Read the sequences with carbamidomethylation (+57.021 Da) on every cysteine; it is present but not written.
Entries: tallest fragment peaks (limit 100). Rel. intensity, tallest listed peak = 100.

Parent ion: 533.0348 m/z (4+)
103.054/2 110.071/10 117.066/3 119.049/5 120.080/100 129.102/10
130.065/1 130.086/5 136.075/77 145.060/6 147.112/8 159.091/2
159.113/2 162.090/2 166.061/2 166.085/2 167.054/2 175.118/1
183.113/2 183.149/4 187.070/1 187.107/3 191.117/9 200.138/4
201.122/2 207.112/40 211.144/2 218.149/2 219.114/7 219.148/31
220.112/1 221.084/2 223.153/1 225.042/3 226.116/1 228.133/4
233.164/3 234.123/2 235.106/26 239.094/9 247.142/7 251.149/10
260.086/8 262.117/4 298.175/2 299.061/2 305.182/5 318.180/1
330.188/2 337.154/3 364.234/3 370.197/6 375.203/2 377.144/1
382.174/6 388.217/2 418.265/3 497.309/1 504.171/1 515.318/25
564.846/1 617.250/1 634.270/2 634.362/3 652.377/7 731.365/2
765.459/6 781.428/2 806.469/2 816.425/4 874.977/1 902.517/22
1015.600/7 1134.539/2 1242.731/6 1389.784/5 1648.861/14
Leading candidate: YAFVSGDFNLIHLHPLSAK [firm]
Intensity explained: 89%
Bond coverage: 16 of 18
Residues the ladder does not order: Y1-A2, G6-D7
Annotated peaks:
mz,ion
110.07,immonium H
117.07,internal SG-CO
120.08,immonium F
129.10,y1-H2O
130.09,y1-NH3
136.08,immonium Y
145.06,internal SG
147.11,y1
159.11,internal VS-CO
183.15,internal PL-CO
187.11,internal VS
191.12,internal AF-CO
200.14,y2-H2O
201.12,y2-NH3
207.11,a2
211.14,internal PL
218.15,y2
219.11,internal AF
219.15,internal FV-CO
223.15,internal IH-CO
228.13,internal NL
234.12,internal FN-CO
235.11,b2
247.14,internal FV
251.15,internal IH
260.09,internal SGD
262.12,internal FN
298.18,internal PLS
305.18,y3
318.18,y6-NH3 2+
364.23,internal LIH
375.20,internal FNL
377.14,internal DFN
382.17,b3
418.27,y4
497.31,y5-H2O
515.32,y5
564.85,y10 2+
634.36,y6-H2O
652.38,y6
765.46,y7
781.43,y14 2+
816.43,y15-NH3 2+
902.52,y8
1015.60,y9
1242.73,y11
1389.78,y12
1648.86,y15

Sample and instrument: Proteins were digested with trypsin. What were the spectra measured on? Q Exactive. Fragment m/z values are singly charged equivalents where a charge could be assigned, and as recorded otherwise.